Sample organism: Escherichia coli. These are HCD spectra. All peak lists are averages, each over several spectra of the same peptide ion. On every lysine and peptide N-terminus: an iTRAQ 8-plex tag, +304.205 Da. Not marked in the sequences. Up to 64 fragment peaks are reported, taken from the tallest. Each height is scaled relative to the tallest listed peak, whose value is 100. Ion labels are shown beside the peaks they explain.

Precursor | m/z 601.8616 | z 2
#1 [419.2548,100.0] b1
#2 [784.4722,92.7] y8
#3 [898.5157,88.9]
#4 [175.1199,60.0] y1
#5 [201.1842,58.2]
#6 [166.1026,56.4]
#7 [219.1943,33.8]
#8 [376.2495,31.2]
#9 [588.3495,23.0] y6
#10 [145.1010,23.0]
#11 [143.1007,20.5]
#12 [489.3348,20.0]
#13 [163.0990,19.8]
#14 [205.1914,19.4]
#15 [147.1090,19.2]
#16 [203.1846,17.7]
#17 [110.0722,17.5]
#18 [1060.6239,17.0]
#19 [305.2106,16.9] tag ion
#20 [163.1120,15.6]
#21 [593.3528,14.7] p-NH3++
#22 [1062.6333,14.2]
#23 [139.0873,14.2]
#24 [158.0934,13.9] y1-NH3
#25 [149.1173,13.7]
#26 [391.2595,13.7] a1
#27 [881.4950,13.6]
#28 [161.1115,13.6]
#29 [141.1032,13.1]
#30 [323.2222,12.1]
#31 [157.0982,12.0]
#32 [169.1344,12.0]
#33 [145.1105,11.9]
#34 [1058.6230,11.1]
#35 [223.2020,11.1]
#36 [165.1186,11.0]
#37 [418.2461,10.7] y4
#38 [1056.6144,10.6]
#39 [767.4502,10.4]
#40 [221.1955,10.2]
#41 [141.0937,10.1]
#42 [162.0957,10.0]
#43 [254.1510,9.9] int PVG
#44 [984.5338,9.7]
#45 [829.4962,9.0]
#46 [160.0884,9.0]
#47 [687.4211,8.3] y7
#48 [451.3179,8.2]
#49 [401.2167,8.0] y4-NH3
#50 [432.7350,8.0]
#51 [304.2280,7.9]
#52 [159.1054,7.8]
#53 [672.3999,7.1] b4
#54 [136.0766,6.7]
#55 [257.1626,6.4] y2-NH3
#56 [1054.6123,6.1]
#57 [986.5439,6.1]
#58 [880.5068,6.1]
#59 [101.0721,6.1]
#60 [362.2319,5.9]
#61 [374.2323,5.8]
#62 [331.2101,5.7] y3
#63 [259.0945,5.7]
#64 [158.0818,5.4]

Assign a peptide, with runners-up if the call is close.
NPVGLSGVR (confidence 99%)

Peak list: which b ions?
b1 and b4.

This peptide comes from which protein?
Cell division protein FtsA (ftsA, P0ABH0), residues 145 to 153.

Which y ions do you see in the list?
y1, y3, y4, y6, y7 and y8.

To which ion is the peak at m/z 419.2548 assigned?
The annotation at m/z 419.2548 is b1, which stands for the first residue (N), charge 1+.